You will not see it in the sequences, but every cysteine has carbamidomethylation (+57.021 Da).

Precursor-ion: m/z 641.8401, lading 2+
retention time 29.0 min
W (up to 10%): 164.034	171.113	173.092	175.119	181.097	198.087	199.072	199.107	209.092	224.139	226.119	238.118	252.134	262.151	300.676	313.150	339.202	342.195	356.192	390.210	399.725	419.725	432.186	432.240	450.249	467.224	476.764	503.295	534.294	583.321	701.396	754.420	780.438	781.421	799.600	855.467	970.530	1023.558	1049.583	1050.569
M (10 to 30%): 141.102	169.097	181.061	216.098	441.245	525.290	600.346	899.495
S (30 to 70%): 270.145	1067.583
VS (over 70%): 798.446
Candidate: SQPATPTPLQSR
Estimated probability: 99%
Calculated monoisotopic mass: 1281.6677 Da; Error: -1.6 ppm; Share of listed intensity explained: 89%; Cleavages seen: 10 of 11; From protein: PDZ and LIM domain protein 7 (PDLIM7, Q9NR12); Residues: 247-258; Species: Homo sapiens
Assigned peaks:
mz,ion
175.119,y1
262.151,y2
390.210,y3
503.295,y4
600.346,y5
701.396,y6
798.446,y7
399.725,y7(2+)
899.495,y8
450.249,y8(2+)
970.530,y9
1067.583,y10
534.294,y10(2+)
216.098,b2
313.150,b3
583.321,y5-NH3
342.195,y6-H2O(2+)
780.438,y7-H2O
781.421,y7-NH3
441.245,y8-H2O(2+)
476.764,y9-H2O(2+)
1049.583,y10-H2O
525.290,y10-H2O(2+)
198.087,b2-H2O
199.072,b2-NH3
467.224,b5-H2O
141.102,int. PA-CO
169.097,int. PA
171.113,int. TP-CO
173.092,int. AT
181.097,int. TP-H2O
199.107,int. TP
226.119,int. QP
252.134,int. PAT-H2O
270.145,int. PAT
339.202,int. PLQ

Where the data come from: The sample material stems from Homo sapiens. Ion dissociation was performed by HCD.